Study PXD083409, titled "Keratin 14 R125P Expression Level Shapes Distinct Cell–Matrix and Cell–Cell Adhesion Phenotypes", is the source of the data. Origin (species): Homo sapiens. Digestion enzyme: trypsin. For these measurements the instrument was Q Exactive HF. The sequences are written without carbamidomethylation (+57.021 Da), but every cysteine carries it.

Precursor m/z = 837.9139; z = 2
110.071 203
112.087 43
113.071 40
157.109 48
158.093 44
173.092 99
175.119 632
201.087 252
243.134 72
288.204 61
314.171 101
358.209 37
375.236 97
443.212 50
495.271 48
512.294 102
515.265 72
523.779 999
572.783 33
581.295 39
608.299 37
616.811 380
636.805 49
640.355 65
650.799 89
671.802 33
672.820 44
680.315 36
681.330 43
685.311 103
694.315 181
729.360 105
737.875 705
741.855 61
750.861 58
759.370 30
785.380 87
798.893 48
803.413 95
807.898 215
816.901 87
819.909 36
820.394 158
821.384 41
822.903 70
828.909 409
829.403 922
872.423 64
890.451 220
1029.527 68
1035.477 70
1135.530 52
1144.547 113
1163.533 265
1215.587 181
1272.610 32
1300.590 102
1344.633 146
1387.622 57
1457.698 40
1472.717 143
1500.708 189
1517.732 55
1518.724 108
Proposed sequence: AEIEADRSYQHSLR [very strong, 99%]
Explained intensity: 87%
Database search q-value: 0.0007
Protein's organism: Homo sapiens
Order not shown by the fragments: A1-E2
Assigned peaks:
- 110.071: imm H
- 112.087: imm R-17
- 157.109: y1-18
- 158.093: y1-17
- 173.092: a2
- 175.119: y1
- 201.087: b2
- 243.134: internal EI
- 288.204: y2
- 314.171: b3
- 358.209: y3-17
- 375.236: y3
- 443.212: b4
- 495.271: y4-17
- 512.294: y4
- 515.265: y8-17^2
- 523.779: y8^2
- 572.783: y9-17^2
- 581.295: y9^2
- 608.299: y10-17^2
- 616.811: y10^2
- 640.355: y5
- 650.799: b11^2
- 672.820: y11-17^2
- 681.330: y11^2
- 685.311: b12-18^2
- 694.315: b12^2
- 729.360: y12-17^2
- 737.875: y12^2
- 741.855: b13-18^2
- 750.861: b13^2
- 785.380: b7
- 803.413: y6
- 828.909: parent-18^2
- 829.403: parent-17^2
- 890.451: y7
- 1029.527: y8-17
- 1035.477: b9
- 1144.547: y9-17
- 1163.533: b10
- 1215.587: y10-17
- 1300.590: b11
- 1344.633: y11-17
- 1387.622: b12
- 1472.717: a13
- 1500.708: b13